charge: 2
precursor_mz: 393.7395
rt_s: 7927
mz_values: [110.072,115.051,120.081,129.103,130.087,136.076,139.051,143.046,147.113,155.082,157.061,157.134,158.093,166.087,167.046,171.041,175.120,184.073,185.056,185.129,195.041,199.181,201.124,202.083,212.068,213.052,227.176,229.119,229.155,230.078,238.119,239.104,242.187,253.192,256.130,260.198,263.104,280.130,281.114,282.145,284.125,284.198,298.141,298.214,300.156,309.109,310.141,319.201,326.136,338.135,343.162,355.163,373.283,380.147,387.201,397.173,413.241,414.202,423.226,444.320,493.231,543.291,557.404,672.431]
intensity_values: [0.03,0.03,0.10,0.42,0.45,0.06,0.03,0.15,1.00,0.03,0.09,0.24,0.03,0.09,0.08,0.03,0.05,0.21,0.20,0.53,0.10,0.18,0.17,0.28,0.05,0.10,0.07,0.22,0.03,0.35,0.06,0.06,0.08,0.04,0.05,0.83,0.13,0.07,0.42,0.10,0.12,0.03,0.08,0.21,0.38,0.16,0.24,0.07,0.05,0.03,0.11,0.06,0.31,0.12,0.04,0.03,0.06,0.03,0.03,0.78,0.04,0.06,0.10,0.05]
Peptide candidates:
1. NDIALIK	toss-up, 60%
2. NDIALLK	long shot, 35%
The I/L forms fit the peaks equally well.
Measured neutral mass: 785.464 Da
Fragment assignments under the best match: 129.103 y1-H2O, 130.087 y1-NH3, 147.113 y1, 157.134 int. IA-CO, 185.129 int. IA, 199.181 int. LI-CO, 201.124 int. DI-CO, 202.083 a2, 212.068 b2-H2O, 213.052 b2-NH3, 227.176 int. LI, 229.119 int. DI, 230.078 b2, 242.187 y2-H2O, 260.198 y2, 298.214 int. IAL, 300.156 int. DIA, 326.136 b3-NH3, 343.162 b3, 373.283 y3, 397.173 b4-NH3, 413.241 int. DIAL, 414.202 b4, 444.320 y4, 557.404 y5, 672.431 y6

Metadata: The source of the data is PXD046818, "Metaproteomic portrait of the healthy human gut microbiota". Sample conditions: organism: human gut metagenome; material: feces; clinical group: healthy. Digestion enzyme: trypsin. Fragment spectra were generated by HCD and measured on orbitrap.